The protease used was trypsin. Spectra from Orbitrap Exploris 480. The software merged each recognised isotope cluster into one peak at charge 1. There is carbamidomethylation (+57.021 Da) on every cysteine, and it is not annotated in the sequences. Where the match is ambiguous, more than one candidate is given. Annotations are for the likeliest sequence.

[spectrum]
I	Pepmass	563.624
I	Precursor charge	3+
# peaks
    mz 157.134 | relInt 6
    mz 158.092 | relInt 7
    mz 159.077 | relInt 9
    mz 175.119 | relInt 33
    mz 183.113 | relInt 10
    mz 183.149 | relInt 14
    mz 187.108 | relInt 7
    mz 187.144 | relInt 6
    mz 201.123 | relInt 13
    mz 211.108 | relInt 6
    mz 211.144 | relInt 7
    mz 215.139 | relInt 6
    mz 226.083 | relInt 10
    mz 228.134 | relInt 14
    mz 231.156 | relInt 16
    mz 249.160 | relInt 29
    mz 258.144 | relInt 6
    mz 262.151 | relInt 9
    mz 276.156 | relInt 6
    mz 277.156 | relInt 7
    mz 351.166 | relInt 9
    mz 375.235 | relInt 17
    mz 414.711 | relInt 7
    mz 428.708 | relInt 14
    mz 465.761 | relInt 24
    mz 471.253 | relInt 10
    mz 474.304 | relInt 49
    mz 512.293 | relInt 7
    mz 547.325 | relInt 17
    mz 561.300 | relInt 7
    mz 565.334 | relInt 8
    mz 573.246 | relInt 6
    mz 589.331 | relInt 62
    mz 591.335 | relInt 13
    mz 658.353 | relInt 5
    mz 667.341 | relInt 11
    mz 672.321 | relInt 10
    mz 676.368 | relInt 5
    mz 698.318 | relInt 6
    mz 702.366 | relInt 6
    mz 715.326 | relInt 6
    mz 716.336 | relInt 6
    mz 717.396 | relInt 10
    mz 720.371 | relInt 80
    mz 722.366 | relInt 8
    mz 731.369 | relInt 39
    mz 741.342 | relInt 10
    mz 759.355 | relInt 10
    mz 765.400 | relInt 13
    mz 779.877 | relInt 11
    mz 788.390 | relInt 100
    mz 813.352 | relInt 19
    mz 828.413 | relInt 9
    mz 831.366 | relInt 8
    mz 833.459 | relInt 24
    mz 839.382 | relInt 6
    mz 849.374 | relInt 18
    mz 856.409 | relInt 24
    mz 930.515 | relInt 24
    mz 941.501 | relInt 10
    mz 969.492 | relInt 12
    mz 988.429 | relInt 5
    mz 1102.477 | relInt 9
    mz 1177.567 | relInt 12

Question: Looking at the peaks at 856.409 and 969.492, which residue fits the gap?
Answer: Taking the difference yields 113.083, in agreement with leucine or isoleucine (L/I), residue mass 113.084.

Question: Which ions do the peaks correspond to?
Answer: [(788.390, "y13++"), (720.371, "y6"), (589.331, "y5"), (474.304, "y4"), (731.369, "y12++"), (175.119, "y1"), (856.409, "b7"), (833.459, "y7"), (375.235, "y3"), (228.134, "b2"), (428.708, "b7++"), (591.335, "b5-H2O"), (201.123, "int SL"), (1177.567, "y10"), (969.492, "b8"), (779.877, "y13-NH3++"), (667.341, "y11++"), (183.113, "int SL-H2O"), (941.501, "a8"), (828.413, "a7"), (722.366, "y12-H2O++"), (512.293, "b4"), (158.092, "y1-NH3"), (187.108, "int VS"), (839.382, "b7-NH3"), (211.108, "b2-NH3"), (702.366, "y6-H2O")]

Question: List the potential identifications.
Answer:
1) INQRPSCIMDVSLR - 0.99

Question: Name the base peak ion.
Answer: The signal at m/z 788.390 corresponds to y13++, namely the last 13 residues (NQRPSCIMDVSLR), charge 2+.

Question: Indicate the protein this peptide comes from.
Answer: Serine-protein kinase ATM (ATM, Q13315), residues 1476 to 1489.

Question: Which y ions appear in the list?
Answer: y1, y3, y4, y5, y6, y7, y10, y11, y12 and y13.

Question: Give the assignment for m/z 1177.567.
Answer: The peak at m/z 1177.567 is assigned to y10, which represents the last 10 residues (PSCIMDVSLR), charge 1+.